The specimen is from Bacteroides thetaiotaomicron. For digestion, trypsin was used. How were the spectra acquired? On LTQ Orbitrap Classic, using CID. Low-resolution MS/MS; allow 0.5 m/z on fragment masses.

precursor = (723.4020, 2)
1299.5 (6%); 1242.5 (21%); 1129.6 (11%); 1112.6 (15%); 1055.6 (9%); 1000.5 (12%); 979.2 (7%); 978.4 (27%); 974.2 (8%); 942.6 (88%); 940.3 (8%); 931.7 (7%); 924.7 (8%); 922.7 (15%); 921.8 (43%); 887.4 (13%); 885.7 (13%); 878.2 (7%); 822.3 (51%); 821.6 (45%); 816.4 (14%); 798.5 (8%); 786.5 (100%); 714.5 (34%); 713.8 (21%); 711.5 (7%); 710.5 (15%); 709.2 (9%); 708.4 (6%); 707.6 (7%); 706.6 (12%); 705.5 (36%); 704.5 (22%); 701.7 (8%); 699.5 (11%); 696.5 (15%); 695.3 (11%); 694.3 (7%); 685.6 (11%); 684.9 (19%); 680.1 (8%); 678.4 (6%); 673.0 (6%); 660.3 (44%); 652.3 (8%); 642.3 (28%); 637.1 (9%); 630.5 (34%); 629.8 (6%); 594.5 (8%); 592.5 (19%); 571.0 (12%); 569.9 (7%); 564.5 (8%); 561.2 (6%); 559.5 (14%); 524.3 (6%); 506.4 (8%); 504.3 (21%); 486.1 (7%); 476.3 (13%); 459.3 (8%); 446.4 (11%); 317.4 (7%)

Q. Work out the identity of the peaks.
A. y3 = 317.4, y4 = 446.4, y5 = 559.5, y6 = 630.5, y8 = 786.5, y9 = 885.7, y10 = 942.6, y11 = 1055.6, y12 = 1112.6, y13++ = 592.5, b5 = 504.3, b6 = 561.2, b7 = 660.3, b9 = 816.4, b10 = 887.4, b11 = 1000.5, b12 = 1129.6, b13 = 1242.5, b14 = 1299.5, y10-H2O = 924.7, b5-H2O = 486.1, b7-H2O = 642.3, b9-H2O = 798.5, a5 = 476.3, precursor-H2O++ = 714.5

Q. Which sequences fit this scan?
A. FDAGLGVGVALELGK, very high

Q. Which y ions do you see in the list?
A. y3, y4, y5, y6, y8, y9, y10, y11, y12 and y13.